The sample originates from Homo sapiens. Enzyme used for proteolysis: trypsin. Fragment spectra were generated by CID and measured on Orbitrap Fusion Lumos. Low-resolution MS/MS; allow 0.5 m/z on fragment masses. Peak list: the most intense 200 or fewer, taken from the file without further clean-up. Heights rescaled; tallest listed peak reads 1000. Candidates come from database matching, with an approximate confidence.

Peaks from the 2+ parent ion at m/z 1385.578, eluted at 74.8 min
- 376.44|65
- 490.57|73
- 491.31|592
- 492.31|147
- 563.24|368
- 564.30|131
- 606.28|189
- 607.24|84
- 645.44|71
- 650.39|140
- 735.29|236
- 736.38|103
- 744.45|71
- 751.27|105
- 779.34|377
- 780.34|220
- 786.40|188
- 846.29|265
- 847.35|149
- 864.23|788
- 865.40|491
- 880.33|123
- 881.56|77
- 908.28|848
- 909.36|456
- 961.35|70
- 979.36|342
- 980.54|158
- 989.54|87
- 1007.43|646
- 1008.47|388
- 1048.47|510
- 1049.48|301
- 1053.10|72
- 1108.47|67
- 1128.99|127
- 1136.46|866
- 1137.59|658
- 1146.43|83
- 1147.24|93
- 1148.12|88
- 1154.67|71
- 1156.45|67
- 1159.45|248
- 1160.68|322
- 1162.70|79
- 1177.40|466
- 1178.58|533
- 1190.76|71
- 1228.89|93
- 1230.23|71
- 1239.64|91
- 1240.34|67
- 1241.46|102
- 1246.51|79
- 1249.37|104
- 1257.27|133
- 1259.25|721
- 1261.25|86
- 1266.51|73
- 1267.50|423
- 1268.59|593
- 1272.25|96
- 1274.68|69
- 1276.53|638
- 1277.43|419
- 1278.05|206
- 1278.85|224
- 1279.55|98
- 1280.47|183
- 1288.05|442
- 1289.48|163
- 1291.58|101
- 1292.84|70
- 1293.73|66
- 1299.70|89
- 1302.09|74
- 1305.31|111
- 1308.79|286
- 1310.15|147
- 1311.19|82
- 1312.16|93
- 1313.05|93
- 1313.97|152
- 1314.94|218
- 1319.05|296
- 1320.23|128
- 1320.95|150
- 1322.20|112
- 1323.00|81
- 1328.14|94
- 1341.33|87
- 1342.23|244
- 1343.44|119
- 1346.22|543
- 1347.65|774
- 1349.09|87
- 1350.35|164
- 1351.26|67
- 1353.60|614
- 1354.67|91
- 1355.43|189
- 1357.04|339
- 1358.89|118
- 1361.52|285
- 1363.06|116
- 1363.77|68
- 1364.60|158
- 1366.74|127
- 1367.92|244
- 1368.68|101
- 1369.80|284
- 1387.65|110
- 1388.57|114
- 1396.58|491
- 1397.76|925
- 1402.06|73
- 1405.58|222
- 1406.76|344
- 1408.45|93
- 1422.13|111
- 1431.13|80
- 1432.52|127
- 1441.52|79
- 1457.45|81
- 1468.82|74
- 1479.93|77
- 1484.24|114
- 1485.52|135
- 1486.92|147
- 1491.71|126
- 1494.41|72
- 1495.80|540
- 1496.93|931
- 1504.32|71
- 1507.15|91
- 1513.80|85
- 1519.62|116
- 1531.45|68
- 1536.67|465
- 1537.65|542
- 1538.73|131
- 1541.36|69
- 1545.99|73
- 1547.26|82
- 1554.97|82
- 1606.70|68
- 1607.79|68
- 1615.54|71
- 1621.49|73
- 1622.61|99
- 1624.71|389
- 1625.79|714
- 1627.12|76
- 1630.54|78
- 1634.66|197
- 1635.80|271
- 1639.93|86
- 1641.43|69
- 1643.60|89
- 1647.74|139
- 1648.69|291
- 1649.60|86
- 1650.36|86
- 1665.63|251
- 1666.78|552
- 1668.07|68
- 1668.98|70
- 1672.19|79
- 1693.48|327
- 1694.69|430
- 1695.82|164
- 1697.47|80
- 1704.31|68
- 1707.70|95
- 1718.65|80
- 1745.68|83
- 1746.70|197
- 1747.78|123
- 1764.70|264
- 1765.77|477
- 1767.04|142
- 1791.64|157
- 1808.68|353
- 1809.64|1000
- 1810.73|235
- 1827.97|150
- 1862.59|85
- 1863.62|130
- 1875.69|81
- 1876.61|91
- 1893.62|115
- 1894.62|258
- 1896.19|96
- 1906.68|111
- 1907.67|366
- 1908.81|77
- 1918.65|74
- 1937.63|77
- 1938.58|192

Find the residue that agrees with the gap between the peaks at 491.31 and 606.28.
The residue mass of aspartate (D) is 115.03, which matches the gap of 114.97.

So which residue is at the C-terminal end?
Lysine [K].

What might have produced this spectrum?
[TMT6plex]-FGESEEVEMEVES[Phospho]DEEDDK[TMT6plex] (0.99)

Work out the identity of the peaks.
m/z 1136.46: b8
m/z 908.28: b6
m/z 864.23: y5
m/z 1137.59: b8 isotope
m/z 1007.43: b7
m/z 1276.53: y9-98
m/z 491.31: y2
m/z 1537.65: y11-98 isotope
m/z 1495.80: b11
m/z 1048.47: y7-98
m/z 1396.58: b10
m/z 865.40: y5 isotope
m/z 1177.40: y8-98
m/z 1536.67: y11-98
m/z 909.36: b6 isotope
m/z 1267.50: b9
m/z 1277.43: y9-98 isotope
m/z 1624.71: b12
m/z 1008.47: b7 isotope
m/z 779.34: b5
m/z 563.24: b3
m/z 1808.68: b14-98
m/z 979.36: y6
m/z 1049.48: y7-98 isotope
m/z 1764.70: y13-98
m/z 1665.63: y12-98
m/z 735.29: y4
m/z 1405.58: y10-98
m/z 780.34: b5 isotope
m/z 1634.66: y11
m/z 606.28: y3
m/z 980.54: y6 isotope
m/z 1791.64: b13
m/z 492.31: y2 isotope
m/z 650.39: b4
m/z 564.30: b3 isotope
m/z 880.33: a6
m/z 1893.62: y14-98
m/z 1906.68: b14
m/z 751.27: a5
m/z 736.38: y4 isotope
m/z 989.54: b7-18
m/z 1862.59: y13
m/z 607.24: y3 isotope
m/z 1146.43: y7
m/z 1937.63: b15-98
m/z 961.35: y6-18
m/z 1607.79: b12-18 isotope
m/z 1606.70: b12-18
m/z 1108.47: a8
m/z 376.44: y1